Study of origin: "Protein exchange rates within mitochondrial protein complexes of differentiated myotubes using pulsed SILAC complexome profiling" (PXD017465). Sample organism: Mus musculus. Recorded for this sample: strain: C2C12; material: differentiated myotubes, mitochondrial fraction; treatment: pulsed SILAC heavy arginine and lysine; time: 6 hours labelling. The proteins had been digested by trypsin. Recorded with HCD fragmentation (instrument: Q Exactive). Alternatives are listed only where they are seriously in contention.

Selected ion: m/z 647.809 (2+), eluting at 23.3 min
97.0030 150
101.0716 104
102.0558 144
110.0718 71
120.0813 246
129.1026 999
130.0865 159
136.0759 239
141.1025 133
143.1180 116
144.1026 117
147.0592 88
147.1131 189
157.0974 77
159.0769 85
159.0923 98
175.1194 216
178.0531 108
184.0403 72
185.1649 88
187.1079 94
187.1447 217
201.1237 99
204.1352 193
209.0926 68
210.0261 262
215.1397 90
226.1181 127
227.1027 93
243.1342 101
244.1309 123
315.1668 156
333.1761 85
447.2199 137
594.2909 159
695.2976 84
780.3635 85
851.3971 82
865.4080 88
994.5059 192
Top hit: KDAEAWFNE(cam)K
Est. probability: 70%
Other candidates: KDAEAWFNEK(cam) 5%; something else 25%
The peaks do not settle the modification site.
Measured neutral mass: 1293.603 Da
Explained peaks (top candidate): 102.0558 [imm(E)] | 120.0813 [imm(F)] | 129.1026 [y1-H2O+] | 130.0865 [y1-NH3+] | 147.1131 [y1+] | 159.0923 [imm(W)] | 226.1181 [b2-H2O+] | 227.1027 [b2-NH3+] | 244.1309 [b2+] | 315.1668 [b3+] | 333.1761 [y2+] | 447.2199 [y3+] | 594.2909 [y4+] | 780.3635 [y5+] | 851.3971 [y6+]